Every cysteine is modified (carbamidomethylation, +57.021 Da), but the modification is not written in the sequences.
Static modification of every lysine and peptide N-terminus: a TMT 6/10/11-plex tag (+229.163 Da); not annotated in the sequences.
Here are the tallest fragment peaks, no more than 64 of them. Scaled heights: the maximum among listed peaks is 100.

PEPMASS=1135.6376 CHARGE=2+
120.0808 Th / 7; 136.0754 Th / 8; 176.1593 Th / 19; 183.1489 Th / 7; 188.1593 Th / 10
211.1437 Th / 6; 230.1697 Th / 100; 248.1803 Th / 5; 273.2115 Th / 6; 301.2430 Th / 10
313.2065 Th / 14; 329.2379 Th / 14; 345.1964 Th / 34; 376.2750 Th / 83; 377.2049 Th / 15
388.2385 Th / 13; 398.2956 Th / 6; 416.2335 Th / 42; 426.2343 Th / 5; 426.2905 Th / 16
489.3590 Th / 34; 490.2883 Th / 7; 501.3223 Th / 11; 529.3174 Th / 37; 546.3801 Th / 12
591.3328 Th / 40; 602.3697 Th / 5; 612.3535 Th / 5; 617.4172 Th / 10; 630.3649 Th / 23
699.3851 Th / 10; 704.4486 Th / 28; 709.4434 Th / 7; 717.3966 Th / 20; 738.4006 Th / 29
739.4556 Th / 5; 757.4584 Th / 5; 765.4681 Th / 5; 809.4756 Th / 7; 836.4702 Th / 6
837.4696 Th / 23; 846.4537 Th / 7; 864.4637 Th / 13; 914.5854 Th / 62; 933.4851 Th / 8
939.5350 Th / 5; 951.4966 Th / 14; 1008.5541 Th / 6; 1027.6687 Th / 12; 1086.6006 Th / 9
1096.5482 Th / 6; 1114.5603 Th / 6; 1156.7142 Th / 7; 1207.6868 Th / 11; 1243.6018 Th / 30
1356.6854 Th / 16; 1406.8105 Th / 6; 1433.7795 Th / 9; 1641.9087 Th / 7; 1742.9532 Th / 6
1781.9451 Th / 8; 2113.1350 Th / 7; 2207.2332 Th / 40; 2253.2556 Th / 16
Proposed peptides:
1. DALTSFSYELPISQLK (0.99)
Chemical formula: C99[13C]8H170N20[15N]2O31
Matched intensity: 64%
Taxon: Nematostella vectensis
Measured neutral mass: 2269.261 Da
Explained peaks:
120.0808,immonium F
136.0754,immonium Y
183.1489,int LP-CO
211.1437,int LP
230.1697,intact tag
345.1964,b1
376.2750,y1
388.2385,a2
416.2335,b2
426.2343,int PISQ
489.3590,y2
501.3223,a3
529.3174,b3
602.3697,a4
612.3535,b4-H2O
617.4172,y3
630.3649,b4
699.3851,b5-H2O
704.4486,y4
717.3966,b5
836.4702,a6
846.4537,b6-H2O
864.4637,b6
914.5854,y6
933.4851,b7-H2O
951.4966,b7
1027.6687,y7
1096.5482,b8-H2O
1114.5603,b8
1156.7142,y8
1243.6018,b9
1356.6854,b10
1406.8105,y10

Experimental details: Sample source (organism): Nematostella vectensis. Experimental condition: material: decellularized mesoglea (extracellular matrix). Digestion was done with trypsin. Analysis was carried out on Q Exactive.